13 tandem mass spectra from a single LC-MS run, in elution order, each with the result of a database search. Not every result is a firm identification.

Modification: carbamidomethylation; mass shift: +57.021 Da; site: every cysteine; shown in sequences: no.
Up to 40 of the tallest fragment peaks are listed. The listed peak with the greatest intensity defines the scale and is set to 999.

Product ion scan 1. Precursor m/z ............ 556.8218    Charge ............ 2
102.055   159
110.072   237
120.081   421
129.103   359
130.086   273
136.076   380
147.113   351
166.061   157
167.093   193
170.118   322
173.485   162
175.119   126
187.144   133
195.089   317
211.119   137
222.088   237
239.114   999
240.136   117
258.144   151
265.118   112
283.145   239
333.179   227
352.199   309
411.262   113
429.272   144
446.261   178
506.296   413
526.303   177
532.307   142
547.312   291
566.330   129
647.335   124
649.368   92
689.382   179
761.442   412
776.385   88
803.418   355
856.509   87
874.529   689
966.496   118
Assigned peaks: b2 at 239.114, y7 at 874.529, y8 2+ at 506.296, y6 at 761.442, y1-H2O at 129.103, y1 at 147.113, b3 at 352.199, y5 at 547.312, y1-NH3 at 130.086, imm H at 110.072, y3 at 333.179, y4 at 446.261, imm E at 102.055, y2-H2O at 258.144, internal LK(+86.04)T at 429.272, a2 at 211.119, b4 at 566.330, internal LK(+86.04)T-H2O at 411.262, b5-H2O at 649.368, y7-H2O at 856.509
Match: THLK(+86.04)TLGEK
Match confidence: 0.90

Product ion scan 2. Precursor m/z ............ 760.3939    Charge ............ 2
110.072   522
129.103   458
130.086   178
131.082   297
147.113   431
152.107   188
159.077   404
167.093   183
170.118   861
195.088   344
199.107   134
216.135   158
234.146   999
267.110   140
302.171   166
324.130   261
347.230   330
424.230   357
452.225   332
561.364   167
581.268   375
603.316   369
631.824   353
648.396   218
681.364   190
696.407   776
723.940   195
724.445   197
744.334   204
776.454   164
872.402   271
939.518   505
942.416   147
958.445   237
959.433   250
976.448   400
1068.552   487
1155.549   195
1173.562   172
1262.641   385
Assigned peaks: y2 at 234.146, imm H at 110.072, y7 at 939.518, y8 at 1068.552, y1-H2O at 129.103, y1 at 147.113, b2 at 159.077, y10 at 1262.641, b6 at 581.268, y9 2+ at 603.316, a5 at 424.230, y10 2+ at 631.824, internal GH at 195.088, b5 at 452.225, y3 at 347.230, a2 at 131.082, b8 at 872.402, internal GHE at 324.130, b9 at 959.433, y5 at 648.396, b7 at 744.334, b10-H2O at 1155.549, y11 2+ at 681.364, internal GH-CO at 167.093, y1-NH3 at 130.086, b10 at 1173.562, y4 at 561.364, internal SK(+86.04) at 302.171, y6 at 776.454, y2-H2O at 216.135, internal HE at 267.110
Match: SAVGHEYQSK(+86.04)LSK
Match confidence: 0.90

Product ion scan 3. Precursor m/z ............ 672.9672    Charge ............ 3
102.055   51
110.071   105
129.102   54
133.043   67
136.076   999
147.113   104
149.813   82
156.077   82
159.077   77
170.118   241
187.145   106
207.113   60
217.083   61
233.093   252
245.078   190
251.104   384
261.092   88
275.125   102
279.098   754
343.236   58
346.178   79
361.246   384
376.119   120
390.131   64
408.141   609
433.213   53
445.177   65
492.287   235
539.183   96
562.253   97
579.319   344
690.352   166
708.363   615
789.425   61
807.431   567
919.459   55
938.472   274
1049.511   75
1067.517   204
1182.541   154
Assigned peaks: imm Y at 136.076, imm H at 110.071, y2-H2O at 275.125, y1 at 156.077, b2 at 159.077, imm C(cam) at 133.043, y6 at 919.459
Match: TGTCGYCGLQFK(+86.04)QHHH
Match confidence: 0.35
Other contenders: something unlisted, 0.65

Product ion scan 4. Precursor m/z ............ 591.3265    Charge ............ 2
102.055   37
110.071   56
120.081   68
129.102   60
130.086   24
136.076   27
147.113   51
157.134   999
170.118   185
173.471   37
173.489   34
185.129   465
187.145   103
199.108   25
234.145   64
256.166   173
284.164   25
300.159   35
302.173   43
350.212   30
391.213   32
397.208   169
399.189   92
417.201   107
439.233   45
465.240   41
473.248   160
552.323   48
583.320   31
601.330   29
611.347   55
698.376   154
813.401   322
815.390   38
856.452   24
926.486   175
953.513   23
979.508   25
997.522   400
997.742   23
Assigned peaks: a2 at 157.134, b2 at 185.129, y8 at 997.522, y6 at 813.401, y7 at 926.486, b3 at 256.166, y3 at 397.208, y5 at 698.376, internal DSK(+86.04) at 417.201, internal DSK(+86.04)-H2O at 399.189, y2 at 234.145, y1-H2O at 129.102, y4 at 611.347, y1 at 147.113, internal SK(+86.04) at 302.173, imm Y at 136.076, y8-H2O at 979.508, y1-NH3 at 130.086
Match: AIAIDSK(+86.04)YSK
Match confidence: 0.90

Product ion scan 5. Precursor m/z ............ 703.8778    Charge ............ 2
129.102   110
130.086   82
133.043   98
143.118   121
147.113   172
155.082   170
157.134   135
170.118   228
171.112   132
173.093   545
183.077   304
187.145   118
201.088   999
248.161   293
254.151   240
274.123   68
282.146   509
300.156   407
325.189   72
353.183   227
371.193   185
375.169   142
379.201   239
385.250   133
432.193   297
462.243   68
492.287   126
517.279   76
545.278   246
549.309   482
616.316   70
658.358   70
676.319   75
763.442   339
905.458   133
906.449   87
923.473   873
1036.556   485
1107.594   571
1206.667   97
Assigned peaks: b2 at 201.088, y7 at 923.473, y9 at 1107.594, a2 at 173.093, b3-H2O at 282.146, y8 at 1036.556, y5 at 549.309, b3 at 300.156, y6 at 763.442, b2-H2O at 183.077, internal CK(+86.04)G at 432.193, y2 at 248.161, internal ICK(+86.04)G at 545.278, y3 at 379.201, b4-H2O at 353.183, b4 at 371.193, y1 at 147.113, internal CK(+86.04) at 375.169, y7-H2O at 905.458, internal AV at 171.112, y4 at 492.287, internal AV-CO at 143.118, y1-H2O at 129.102, imm C(cam) at 133.043, y10 at 1206.667, y7-NH3 at 906.449, y1-NH3 at 130.086, internal IC at 274.123, y7 2+ at 462.243
Match: EAVAICK(+86.04)GLMTK
Match confidence: 0.90

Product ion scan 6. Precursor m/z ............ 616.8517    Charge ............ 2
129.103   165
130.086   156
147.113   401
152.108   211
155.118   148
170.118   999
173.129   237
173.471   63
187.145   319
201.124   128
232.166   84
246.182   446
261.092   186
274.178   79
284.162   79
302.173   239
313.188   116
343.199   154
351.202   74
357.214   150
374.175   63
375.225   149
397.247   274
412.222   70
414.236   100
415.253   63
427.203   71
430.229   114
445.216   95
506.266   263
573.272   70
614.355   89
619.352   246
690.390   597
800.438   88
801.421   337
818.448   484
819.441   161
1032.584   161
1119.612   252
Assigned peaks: y6 at 690.390, y7 at 818.448, y2 at 246.182, y1 at 147.113, y7-NH3 at 801.421, b3-H2O at 397.247, y4 at 506.266, y9 at 1119.612, y5 at 619.352, internal SK(+86.04) at 302.173, a2 at 173.129, internal ME at 261.092, y1-H2O at 129.103, y8 at 1032.584, y1-NH3 at 130.086, internal K(+86.04)Q at 343.199, y3-H2O at 357.214, y3 at 375.225, b2 at 201.124, internal QAL at 313.188, internal SK(+86.04)Q at 430.229, internal K(+86.04)QA at 414.236, internal ALME at 445.216, b5 at 614.355, y7-H2O at 800.438, internal SK(+86.04)-CO at 274.178, internal SK(+86.04)-H2O at 284.162, internal SK(+86.04)Q-H2O at 412.222, internal LME at 374.175, b3 at 415.253
Match: LSK(+86.04)QALMEVK
Match confidence: 0.90

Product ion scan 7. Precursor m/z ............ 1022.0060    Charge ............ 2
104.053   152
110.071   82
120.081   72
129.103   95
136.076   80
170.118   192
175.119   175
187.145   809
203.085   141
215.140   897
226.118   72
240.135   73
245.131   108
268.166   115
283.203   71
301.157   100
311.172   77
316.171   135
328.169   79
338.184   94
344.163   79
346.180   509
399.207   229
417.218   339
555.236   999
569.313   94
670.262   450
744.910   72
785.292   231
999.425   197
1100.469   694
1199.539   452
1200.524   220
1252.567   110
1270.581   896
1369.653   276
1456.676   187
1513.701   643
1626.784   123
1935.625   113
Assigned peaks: y4 at 555.236, b2 at 215.140, y10 at 1270.581, a2 at 187.145, y8 at 1100.469, y13 at 1513.701, b3 at 346.180, y9 at 1199.539, y5 at 670.262, b4 at 417.218, y11 at 1369.653, y6 at 785.292, b4-H2O at 399.207, y7 at 999.425, y12 at 1456.676, y1 at 175.119, imm M at 104.053, internal MA at 203.085, internal LMA at 316.171, y14 at 1626.784, y10-H2O at 1252.567, internal LM at 245.131, y2 at 338.184, b6-H2O at 569.313, imm Y at 136.076, b3-H2O at 328.169
Match: TLMALGSVAVTK(+86.04)DDGCYR
Match confidence: 0.90

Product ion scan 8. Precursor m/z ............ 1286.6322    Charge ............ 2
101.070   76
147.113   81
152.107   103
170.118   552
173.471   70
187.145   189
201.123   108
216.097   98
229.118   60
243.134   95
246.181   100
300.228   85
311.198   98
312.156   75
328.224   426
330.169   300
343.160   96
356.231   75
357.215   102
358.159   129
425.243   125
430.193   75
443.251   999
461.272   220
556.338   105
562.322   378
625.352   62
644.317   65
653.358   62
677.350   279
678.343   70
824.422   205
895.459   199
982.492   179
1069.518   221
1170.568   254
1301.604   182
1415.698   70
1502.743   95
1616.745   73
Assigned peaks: b3 at 443.251, b2 at 328.224, y5 at 562.322, internal K(+86.04)D at 330.169, y6 at 677.350, y11 at 1170.568, y10 at 1069.518, y4 at 461.272, y7 at 824.422, y8 at 895.459, y12 at 1301.604, y9 at 982.492, b3-H2O at 425.243, internal SL at 201.123, b4 at 556.338, y3-NH3 at 357.215, y2 at 246.181, b2-NH3 at 311.198, internal SQ at 216.097, internal DLN at 343.160, a2 at 300.228, y1 at 147.113, imm Q at 101.070, internal DLNS at 430.193, y3-H2O at 356.231, y15 at 1616.745, b5-NH3 at 653.358, internal DL at 229.118
Match: LK(+86.04)DLNSQADSLMTSSAFDTSQVK
Match confidence: 0.90

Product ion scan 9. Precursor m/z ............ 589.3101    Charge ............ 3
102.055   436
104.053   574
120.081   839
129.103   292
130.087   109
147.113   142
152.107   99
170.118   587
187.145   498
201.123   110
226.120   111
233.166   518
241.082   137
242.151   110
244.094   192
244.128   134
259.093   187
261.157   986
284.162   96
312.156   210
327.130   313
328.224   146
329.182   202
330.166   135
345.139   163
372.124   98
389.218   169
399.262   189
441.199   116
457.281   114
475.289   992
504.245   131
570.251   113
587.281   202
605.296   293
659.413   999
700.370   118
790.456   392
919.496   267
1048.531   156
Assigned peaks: y5 at 659.413, y3 at 475.289, b2 at 261.157, imm F at 120.081, imm M at 104.053, a2 at 233.166, imm E at 102.055, y6 at 790.456, internal QDT-H2O at 327.130, b5 at 605.296, y1-H2O at 129.103, y7 at 919.496, internal DTI-H2O at 312.156, b5-H2O at 587.281, internal K(+86.04)N at 329.182, internal QD at 244.094, internal ALK(+86.04) at 399.262, internal EE at 259.093, b3 at 389.218, internal QDT at 345.139, y8 at 1048.531, internal LK(+86.04) at 328.224, y1 at 147.113, internal EE-H2O at 241.082, internal DTI at 330.166, y2-NH3 at 244.128, b4 at 504.245, b6-H2O at 700.370, y3-H2O at 457.281, internal LQ at 242.151, y1-NH3 at 130.087
Match: FLQDTIEEMALK(+86.04)NK
Match confidence: 0.90

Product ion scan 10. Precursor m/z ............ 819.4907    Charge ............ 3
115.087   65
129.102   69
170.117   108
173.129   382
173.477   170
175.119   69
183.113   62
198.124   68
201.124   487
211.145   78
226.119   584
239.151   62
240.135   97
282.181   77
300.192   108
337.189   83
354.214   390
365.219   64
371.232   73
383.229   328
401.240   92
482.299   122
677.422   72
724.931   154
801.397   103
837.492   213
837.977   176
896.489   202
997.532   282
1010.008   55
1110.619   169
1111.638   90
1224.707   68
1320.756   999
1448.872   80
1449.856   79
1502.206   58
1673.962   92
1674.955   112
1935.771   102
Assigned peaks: y11 at 1320.756, internal PQ at 226.119, b2 at 201.124, internal PQK at 354.214, a2 at 173.129, b4-H2O at 383.229, y8 at 997.532, y14 2+ at 837.492, y7 at 896.489, y9 at 1110.619, y12 2+ at 724.931, b5-H2O at 482.299, y14 isotope at 1674.955, b3 at 300.192, y14 at 1673.962, b4 at 401.240, y12 at 1448.872, internal IP at 211.145, b3-H2O at 282.181, internal TVLG at 371.232, y1 at 175.119, internal PQ-CO at 198.124, b2-H2O at 183.113
Match: SLVTVLGIPQKPIITGYK(+86.04)SSLR
Match confidence: 0.30
Other contenders: something unlisted, 0.70

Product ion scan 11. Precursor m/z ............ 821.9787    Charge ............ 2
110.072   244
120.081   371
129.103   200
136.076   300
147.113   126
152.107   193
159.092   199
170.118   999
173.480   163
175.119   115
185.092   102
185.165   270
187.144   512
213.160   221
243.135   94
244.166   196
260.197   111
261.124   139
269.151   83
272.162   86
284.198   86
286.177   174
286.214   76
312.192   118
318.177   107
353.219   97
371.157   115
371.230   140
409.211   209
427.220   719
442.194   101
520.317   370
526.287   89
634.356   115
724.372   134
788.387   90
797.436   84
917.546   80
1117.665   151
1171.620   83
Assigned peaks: b3 at 427.220, y4 at 520.317, imm Y at 136.076, b3-H2O at 409.211, y1-H2O at 129.103, y10 at 1117.665, internal VSLA at 371.230, y1 at 147.113, y5 at 634.356, y2 at 260.197, a2 at 185.092, b4 at 526.287, internal LAV at 284.198, internal SLA at 272.162, b7 at 797.436, y8 at 917.546
Match: DPK(+86.04)VSLAVLNPYIK
Match confidence: 0.85
Other contenders: something unlisted, 0.15

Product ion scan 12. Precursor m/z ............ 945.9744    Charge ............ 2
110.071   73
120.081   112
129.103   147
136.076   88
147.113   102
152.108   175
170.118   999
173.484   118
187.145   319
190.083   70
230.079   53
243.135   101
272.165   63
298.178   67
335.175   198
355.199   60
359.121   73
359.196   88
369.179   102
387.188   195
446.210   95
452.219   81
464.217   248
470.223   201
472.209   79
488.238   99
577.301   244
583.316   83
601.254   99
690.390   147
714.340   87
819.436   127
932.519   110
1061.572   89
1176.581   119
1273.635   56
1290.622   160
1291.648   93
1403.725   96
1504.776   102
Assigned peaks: y4 at 464.217, y5 at 577.301, b4-H2O at 470.223, y3 at 335.175, b3 at 387.188, y11 at 1290.622, y1-H2O at 129.103, y6 at 690.390, y7 at 819.436, y10 at 1176.581, y8 at 932.519, y1 at 147.113, y13 at 1504.776, b3-H2O at 369.179, internal EL at 243.135, b4 at 488.238, y12 at 1403.725, y4-H2O at 446.210, y9 at 1061.572, a3 at 359.196, b5-H2O at 583.316, internal LNDE at 472.209, internal NDE at 359.121, internal ND at 230.079
Match: DGK(+86.04)TLNDELEIIEGMK
Match confidence: 0.90

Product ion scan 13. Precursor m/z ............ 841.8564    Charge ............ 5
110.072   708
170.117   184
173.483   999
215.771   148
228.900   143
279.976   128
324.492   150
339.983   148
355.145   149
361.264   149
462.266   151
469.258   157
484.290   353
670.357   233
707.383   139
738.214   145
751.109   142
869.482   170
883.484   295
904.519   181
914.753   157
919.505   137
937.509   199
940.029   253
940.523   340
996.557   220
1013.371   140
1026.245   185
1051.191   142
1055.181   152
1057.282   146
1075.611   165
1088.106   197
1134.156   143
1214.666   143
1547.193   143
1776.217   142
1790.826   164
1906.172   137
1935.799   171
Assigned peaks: imm H at 110.072, b4 at 484.290, b15 2+ isotope at 940.523, b14 2+ at 883.484, b15 2+ at 940.029, y6 at 670.357, b16 2+ at 996.557, y9 at 937.509, b18-NH3 2+ at 1088.106, y9 2+ at 469.258, b8-H2O 2+ at 462.266, y9-H2O at 919.505
Match: LRVDPVNFK(+86.04)LLSHCLLVTLASHHPADFTPAVHASLDK
Match confidence: 0.35
Other contenders: something unlisted, 0.65

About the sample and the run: The sample comes from Mus musculus. Brain tissue lysed in 8 M urea, reduced, alkylated, trypsin digested; lactylpeptides enriched with pan anti-lactyllysine antibody beads; nanoLC (EASY-nLC 1000, 15 cm C18) on Q Exactive Plus, DDA top 12. The protease here was trypsin. Fragmentation by HCD; spectra measured on Q Exactive Plus.